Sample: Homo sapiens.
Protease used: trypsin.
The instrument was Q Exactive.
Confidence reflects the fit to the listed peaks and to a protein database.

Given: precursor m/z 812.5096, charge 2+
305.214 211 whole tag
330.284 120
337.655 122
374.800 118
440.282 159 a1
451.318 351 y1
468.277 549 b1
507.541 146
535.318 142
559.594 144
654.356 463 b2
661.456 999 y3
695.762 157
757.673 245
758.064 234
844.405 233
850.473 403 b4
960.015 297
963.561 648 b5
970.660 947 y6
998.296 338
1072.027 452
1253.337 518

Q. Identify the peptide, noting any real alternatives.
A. (tmtpro)-YWPVIPLK(tmtpro) (98%)

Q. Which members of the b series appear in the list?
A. b1, b2, b4 and b5.

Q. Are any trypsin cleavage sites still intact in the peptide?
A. The peptide contains none.

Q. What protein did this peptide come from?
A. Gem-associated protein 8 (GEMIN8, Q9NWZ8), residues 234 to 241.